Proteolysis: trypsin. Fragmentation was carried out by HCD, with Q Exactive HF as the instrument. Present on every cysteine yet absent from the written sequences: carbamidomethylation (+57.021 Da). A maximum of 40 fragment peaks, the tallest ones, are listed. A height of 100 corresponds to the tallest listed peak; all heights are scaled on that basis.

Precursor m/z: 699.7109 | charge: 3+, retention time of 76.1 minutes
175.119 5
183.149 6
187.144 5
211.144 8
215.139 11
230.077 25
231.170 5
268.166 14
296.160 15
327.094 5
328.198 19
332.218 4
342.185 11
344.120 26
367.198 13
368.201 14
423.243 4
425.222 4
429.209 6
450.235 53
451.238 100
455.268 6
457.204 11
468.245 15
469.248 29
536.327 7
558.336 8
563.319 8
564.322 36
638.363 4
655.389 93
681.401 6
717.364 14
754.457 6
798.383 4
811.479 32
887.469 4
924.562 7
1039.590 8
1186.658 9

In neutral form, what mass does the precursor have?
Applying (m/z − 1.00728) × 3 yields 2096.111 Da.

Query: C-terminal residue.
Arginine (R)

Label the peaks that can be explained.
y1	175.119
y5	558.336
y6	655.389
y6^2	328.198
y7	754.457
y8	811.479
y9	924.562
y10	1039.590
y11	1186.658
b2	230.077
b3	344.120
b4	457.204
b7	798.383
y6-NH3	638.363
b3-NH3	327.094
a4	429.209
int. PIM	342.185
int. IPIM	455.268
int. PIMIFD	717.364

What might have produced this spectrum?
DNNIPIMIFDLGVPGNIVR [near certain, 99%]

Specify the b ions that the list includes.
b2, b3, b4 and b7.

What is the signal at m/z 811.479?
Peak m/z 811.479 -> y8: the last 8 residues (GVPGNIVR), charge 1+.

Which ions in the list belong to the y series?
y1, y5, y6, y7, y8, y9, y10 and y11.